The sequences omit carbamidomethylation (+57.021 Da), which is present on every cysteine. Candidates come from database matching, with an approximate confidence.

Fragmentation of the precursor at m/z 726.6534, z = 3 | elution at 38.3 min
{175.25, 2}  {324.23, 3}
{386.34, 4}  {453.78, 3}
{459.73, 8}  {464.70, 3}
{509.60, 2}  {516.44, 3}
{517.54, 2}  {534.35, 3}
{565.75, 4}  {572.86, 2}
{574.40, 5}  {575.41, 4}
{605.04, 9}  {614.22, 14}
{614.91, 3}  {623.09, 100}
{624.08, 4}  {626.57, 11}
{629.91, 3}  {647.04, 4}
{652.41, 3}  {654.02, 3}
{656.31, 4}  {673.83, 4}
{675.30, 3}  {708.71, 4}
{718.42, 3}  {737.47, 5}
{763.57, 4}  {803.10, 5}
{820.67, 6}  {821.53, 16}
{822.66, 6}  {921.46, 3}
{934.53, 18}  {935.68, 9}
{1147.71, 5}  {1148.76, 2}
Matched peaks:
y1 +R	175.25
y4 +ETE	534.35
y7 +GTA	763.57
y8 +G	820.67
y11 +PET	1147.71
y12^2 +P	623.09
b7	821.53
b8 +I	934.53
b13^2	708.71
y12-H2O^2	614.22
b7+i	822.66
b8+i	935.68
y11+i	1148.76
Match: MMGRDDDIPPETGGTAETER (strong)
PTMs: none; Molecular formula: C86H140N26O36S2; Calculated mass: 2176.9365 Da; Mass error: +0.9 ppm; Explained intensity: 64%; Bond coverage: 7 of 19; Source protein: tRNA (guanine-N(7)-)-methyltransferase (trmB, A0A2N9ANV7); Measured neutral mass: 2176.938 Da; Order taken from the database: M1-D7, P10-T12, G14-A16, E17-E19

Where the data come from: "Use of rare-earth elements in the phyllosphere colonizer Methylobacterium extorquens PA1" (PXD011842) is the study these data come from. Origin (species): Methylorubrum extorquens PA1. Protease for the digest: trypsin. The mass spectrometer used was Orbitrap Fusion, with HCD as the fragmentation method. Fragments were measured at unit resolution, so match them within 0.5 m/z.